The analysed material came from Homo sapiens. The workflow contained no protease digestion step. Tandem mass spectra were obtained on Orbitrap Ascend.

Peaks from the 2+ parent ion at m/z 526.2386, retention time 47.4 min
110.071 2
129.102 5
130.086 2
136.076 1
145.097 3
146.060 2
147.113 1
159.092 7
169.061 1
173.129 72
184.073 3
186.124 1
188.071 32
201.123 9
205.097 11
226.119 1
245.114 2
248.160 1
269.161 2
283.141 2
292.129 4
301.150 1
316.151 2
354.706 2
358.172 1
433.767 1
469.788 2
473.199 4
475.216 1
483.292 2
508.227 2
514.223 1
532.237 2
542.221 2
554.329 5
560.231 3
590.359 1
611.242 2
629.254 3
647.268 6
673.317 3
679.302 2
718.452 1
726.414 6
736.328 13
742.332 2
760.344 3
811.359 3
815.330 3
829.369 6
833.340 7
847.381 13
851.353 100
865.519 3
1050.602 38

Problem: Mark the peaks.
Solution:
205.10 y1
292.13 y2
679.30 y6
736.33 y7
851.35 y8
201.12 b2
316.15 b3
673.32 b7
760.34 b8
847.38 b9
833.34 y8-H2O
742.33 b8-H2O
829.37 b9-H2O
173.13 a2
186.12 internal GK
301.15 internal DGK
358.17 internal DGKG
159.09 imm. W

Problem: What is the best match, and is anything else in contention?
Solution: SLDGKGDSSW
Chance of being right: 0.99

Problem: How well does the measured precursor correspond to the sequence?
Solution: The deviation from the calculated m/z of 526.2382 is +0.8 ppm.

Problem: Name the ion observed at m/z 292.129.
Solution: Peak at m/z 292.129, assigned y2: the last 2 residues (SW), charge 1+.

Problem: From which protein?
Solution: Leucine-rich repeats and immunoglobulin-like domains protein 1 (LRIG1, Q96JA1), residues 1014 to 1023.